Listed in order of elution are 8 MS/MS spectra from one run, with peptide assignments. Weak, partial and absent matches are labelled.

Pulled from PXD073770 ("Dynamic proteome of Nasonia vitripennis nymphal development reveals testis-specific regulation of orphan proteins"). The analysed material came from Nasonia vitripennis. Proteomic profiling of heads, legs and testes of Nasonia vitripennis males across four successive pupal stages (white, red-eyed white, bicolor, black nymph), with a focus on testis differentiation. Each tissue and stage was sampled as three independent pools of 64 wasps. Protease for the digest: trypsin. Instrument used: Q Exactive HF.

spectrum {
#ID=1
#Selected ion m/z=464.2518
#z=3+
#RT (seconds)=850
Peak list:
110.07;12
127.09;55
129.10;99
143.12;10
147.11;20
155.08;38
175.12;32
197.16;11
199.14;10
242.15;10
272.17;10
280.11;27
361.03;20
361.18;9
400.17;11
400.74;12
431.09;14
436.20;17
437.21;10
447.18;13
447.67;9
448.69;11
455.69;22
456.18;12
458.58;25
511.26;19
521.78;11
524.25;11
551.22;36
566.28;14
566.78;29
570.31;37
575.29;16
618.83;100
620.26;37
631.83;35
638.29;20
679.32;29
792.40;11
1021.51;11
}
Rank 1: KLQTQIKDC[Carbamidomethyl]TR, 99%
Peak labels:
* 175.12 = y1
* 436.20 = y3
* 551.22 = y4
* 679.32 = y5
* 792.40 = y6
* 1021.51 = y8
* 511.26 = y8 2+
* 575.29 = y9 2+
* 631.83 = y10 2+
* 566.28 = y9-H2O 2+
* 566.78 = y9-NH3 2+
* 458.58 = parent-NH3 3+

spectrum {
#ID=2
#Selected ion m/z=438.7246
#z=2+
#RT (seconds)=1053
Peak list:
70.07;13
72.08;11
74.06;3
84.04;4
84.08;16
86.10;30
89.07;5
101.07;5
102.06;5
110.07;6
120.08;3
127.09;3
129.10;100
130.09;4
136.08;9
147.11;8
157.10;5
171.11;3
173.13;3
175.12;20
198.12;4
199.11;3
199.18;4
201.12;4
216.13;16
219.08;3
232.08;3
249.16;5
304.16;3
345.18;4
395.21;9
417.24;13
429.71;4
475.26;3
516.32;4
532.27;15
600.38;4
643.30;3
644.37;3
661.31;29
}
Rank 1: GVEEVTSR, 35% or SKLDEER, 20% or something unlisted, 45%
More than one peptide fits the precursor and some of the fragments.
Peak labels, taking the likeliest candidate:
* 175.12 = y1
* 157.10 = b2
* 129.10 = a2
* 429.71 = parent-H2O 2+
* 72.08 = Imm-V
* 74.06 = Imm-T
* 84.04 = Imm-E-H2O
* 102.06 = Imm-E

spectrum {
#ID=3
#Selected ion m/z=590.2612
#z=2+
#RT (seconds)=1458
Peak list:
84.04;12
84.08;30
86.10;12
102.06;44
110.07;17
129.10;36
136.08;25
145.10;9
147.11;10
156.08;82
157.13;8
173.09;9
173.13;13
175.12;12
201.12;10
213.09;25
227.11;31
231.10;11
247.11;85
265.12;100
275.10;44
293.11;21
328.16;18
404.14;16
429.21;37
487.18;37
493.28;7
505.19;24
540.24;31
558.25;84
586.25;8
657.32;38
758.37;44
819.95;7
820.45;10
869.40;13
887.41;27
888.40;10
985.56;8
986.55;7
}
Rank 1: EYETVETTAH, 99%
Peak labels:
* 156.08 = y1
* 227.11 = y2
* 328.16 = y3
* 429.21 = y4
* 558.25 = y5
* 657.32 = y6
* 758.37 = y7
* 887.41 = y8
* 293.11 = b2
* 540.24 = y5-H2O
* 869.40 = y8-H2O
* 275.10 = b2-H2O
* 404.14 = b3-H2O
* 505.19 = b4-H2O
* 102.06 = a1
* 265.12 = a2
* 145.10 = internal TA-CO
* 173.09 = internal TA
* 173.13 = internal TV-CO
* 201.12 = internal TV
* 213.09 = internal ET-H2O
* 231.10 = internal ET
* 84.04 = Imm-E-H2O
* 110.07 = Imm-H
* 136.08 = Imm-Y

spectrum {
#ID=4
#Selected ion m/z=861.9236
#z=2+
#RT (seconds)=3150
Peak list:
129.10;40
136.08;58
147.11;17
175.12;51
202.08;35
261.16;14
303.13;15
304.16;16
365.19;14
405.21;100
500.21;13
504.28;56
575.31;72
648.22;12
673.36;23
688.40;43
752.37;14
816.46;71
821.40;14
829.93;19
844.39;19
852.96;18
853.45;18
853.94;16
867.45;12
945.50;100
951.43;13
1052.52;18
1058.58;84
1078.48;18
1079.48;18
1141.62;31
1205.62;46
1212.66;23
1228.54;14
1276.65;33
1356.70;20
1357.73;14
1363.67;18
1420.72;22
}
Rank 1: SNTGSAM[Oxidation]LEQLAVTER, 99%
Peak labels:
* 175.12 = y1
* 304.16 = y2
* 405.21 = y3
* 504.28 = y4
* 575.31 = y5
* 688.40 = y6
* 816.46 = y7
* 945.50 = y8
* 1058.58 = y9
* 1205.62 = y10
* 1276.65 = y11
* 1420.72 = y13
* 202.08 = b2
* 303.13 = b3
* 1141.62 = y10-CH4SO
* 1212.66 = y11-CH4SO
* 752.37 = y14-H2O 2+
* 500.21 = b6-H2O
* 648.22 = b7-NH3

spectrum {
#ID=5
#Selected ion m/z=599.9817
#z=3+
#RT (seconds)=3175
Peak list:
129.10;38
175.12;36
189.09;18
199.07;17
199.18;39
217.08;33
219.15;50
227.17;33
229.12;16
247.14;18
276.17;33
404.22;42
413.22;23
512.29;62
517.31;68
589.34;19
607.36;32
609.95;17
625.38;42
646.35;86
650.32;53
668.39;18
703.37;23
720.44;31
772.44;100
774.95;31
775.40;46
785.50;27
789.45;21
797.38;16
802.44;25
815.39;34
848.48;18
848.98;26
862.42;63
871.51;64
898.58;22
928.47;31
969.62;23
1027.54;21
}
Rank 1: VAVHSLLSESEELQTR, 99%
Peak labels:
* 175.12 = y1
* 276.17 = y2
* 404.22 = y3
* 517.31 = y4
* 646.35 = y5
* 862.42 = y7
* 607.36 = b6
* 720.44 = b7
* 589.34 = b6-H2O
* 789.45 = b8-H2O

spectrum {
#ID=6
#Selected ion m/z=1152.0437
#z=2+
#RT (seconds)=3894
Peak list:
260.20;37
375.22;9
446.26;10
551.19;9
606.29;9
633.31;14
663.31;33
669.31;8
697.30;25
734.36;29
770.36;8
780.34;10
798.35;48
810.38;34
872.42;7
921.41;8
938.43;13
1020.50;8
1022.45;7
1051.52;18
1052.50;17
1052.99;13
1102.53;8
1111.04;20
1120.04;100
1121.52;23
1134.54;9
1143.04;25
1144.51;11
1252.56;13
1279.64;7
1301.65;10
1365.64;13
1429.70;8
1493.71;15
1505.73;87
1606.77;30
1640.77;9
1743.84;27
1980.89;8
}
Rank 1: AQGM[Oxidation]GVHTPEEVLQFGC[Carbamidomethyl]ADLK, 99%
Peak labels:
* 260.20 = y2
* 375.22 = y3
* 446.26 = y4
* 606.29 = y5
* 663.31 = y6
* 810.38 = y7
* 938.43 = y8
* 1051.52 = y9
* 1279.64 = y11
* 1505.73 = y13
* 1606.77 = y14
* 1743.84 = y15
* 872.42 = y15 2+
* 697.30 = b7
* 798.35 = b8
* 1252.56 = b12
* 1365.64 = b13
* 1493.71 = b14
* 1640.77 = b15
* 1022.45 = b19 2+
* 921.41 = y8-NH3
* 633.31 = b7-CH4SO
* 734.36 = b8-CH4SO
* 780.34 = b8-H2O
* 1301.65 = b13-CH4SO
* 1429.70 = b14-CH4SO
* 669.31 = a7
* 770.36 = a8
* 1120.04 = parent-CH4SO 2+
* 1143.04 = parent-H2O 2+

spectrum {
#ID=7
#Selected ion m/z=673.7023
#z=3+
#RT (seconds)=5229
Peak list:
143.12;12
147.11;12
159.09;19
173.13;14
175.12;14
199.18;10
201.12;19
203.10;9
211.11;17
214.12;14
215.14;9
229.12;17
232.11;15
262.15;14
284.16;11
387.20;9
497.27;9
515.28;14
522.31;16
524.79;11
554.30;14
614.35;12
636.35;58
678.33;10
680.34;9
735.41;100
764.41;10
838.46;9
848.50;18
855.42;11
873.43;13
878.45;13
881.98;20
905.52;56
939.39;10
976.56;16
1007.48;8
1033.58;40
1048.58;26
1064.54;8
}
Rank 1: TTVNVVGDSLGAGIVNFLSR, 99%
Peak labels:
* 175.12 = y1
* 262.15 = y2
* 522.31 = y4
* 636.35 = y5
* 735.41 = y6
* 848.50 = y7
* 905.52 = y8
* 976.56 = y9
* 1033.58 = y10
* 203.10 = b2
* 515.28 = b5
* 614.35 = b6
* 873.43 = b9
* 284.16 = b3-H2O
* 497.27 = b5-H2O
* 855.42 = b9-H2O
* 173.13 = internal TV-CO
* 201.12 = internal TV
* 214.12 = internal VN

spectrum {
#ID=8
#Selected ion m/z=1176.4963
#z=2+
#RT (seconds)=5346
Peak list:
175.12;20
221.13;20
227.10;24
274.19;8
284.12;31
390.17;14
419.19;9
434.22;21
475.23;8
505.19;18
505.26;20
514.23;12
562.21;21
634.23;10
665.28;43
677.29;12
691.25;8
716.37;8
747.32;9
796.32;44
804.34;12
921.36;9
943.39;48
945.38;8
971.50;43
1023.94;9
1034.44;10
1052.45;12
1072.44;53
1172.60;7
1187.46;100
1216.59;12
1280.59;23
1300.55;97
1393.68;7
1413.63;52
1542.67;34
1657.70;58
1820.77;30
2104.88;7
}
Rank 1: TFGPEYDELLDEFMC[Carbamidomethyl]AC[Carbamidomethyl]VR, 90%
Peak labels:
* 175.12 = y1
* 274.19 = y2
* 434.22 = y3
* 505.26 = y4
* 665.28 = y5
* 796.32 = y6
* 943.39 = y7
* 1072.44 = y8
* 1187.46 = y9
* 1300.55 = y10
* 1413.63 = y11
* 1542.67 = y12
* 1657.70 = y13
* 1820.77 = y14
* 1023.94 = y16 2+
* 1052.45 = b9
* 514.23 = b5-H2O
* 677.29 = b6-H2O
* 921.36 = b8-H2O
* 1034.44 = b9-H2O
* 221.13 = a2
* 227.10 = internal PE
* 284.12 = internal GPE
* 390.17 = internal PEY
* 505.19 = internal PEYD
* 747.32 = internal PEYDEL